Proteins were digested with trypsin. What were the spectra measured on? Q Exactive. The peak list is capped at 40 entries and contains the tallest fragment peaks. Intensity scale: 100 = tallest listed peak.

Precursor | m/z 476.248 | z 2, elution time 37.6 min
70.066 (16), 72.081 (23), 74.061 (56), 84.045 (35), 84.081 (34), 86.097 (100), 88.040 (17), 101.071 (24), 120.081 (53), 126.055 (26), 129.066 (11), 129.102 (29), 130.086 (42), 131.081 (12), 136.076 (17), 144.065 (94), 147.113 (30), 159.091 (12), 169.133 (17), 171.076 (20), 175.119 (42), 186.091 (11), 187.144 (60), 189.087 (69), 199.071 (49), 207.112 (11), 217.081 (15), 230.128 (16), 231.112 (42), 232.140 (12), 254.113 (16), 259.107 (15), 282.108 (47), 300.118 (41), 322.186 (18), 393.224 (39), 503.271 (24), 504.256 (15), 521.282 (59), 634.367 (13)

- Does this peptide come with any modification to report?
  No, none to report.

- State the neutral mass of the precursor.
  Applying (m/z − 1.00728) × 2 yields 950.481 Da.

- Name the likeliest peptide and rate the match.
  DTTIQAFR
Estimated probability: 99%
Other candidates: none found

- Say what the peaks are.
  74.061 [Imm-T]; 84.045 [Imm-Q-NH3]; 86.097 [Imm-L/I]; 88.040 [a1]; 101.071 [Imm-Q]; 120.081 [Imm-F]; 175.119 [y1]; 189.087 [a2]; 199.071 [b2-H2O]; 217.081 [b2]; 300.118 [b3-H2O]; 322.186 [y2]; 393.224 [y3]; 503.271 [y4-H2O]; 504.256 [y4-NH3]; 521.282 [y4]; 634.367 [y5]

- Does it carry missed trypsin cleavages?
  None present.

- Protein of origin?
  succinate dehydrogenase (BG04_1714, A0A0B6AAH0), residues 242 to 249.